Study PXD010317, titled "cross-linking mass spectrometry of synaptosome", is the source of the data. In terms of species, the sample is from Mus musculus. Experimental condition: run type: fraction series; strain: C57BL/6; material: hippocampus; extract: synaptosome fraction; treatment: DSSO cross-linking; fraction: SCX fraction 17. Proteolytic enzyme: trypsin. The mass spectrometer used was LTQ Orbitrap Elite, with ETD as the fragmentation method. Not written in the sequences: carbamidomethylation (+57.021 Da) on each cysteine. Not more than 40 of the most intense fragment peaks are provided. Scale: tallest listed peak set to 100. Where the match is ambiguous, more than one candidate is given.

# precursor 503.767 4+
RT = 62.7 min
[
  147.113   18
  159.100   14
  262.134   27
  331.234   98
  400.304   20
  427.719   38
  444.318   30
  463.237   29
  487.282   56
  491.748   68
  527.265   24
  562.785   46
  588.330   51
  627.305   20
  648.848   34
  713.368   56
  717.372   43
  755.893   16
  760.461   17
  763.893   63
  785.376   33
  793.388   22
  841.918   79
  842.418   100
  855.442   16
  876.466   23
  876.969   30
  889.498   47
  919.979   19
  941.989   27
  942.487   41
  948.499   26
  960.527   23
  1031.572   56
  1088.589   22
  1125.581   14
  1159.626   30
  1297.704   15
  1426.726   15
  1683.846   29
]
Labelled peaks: 147.113 y1, 262.134 z2, 331.234 c3, 427.719 z7 2+, 444.318 c4, 463.237 z8 2+, 487.282 z4, 491.748 z9 2+, 527.265 z10 2+, 562.785 z11 2+, 588.330 z5, 627.305 z12 2+, 648.848 c13 2+, 713.368 c14 2+, 717.372 z6, 760.461 c7, 763.893 c15 2+, 785.376 z15 2+, 841.918 z16 2+, 842.418 z16 2+ isotope, 855.442 z7+H, 876.466 c17 2+, 876.969 c17 2+ isotope, 889.498 c8, 941.989 c18 2+, 942.487 c18 2+ isotope, 960.527 c9, 1031.572 c10, 1088.589 c11, 1159.626 c12
Peptide: TLVLQTSEAAGAHETKPMK
Reliability: 0.99
Not ruled out: none
Modifications: none; Elemental formula: C86H146N24O29S; Theoretical neutral mass: 2011.0408 Da; Bonds covered: 13 of 18; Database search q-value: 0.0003; From protein: E3 ubiquitin-protein ligase TRIM9 (Trim9, Q8C7M3); Neutral mass: 2011.039 Da; Order not shown by the fragments: T1-V3, Q5-S7, K16-P17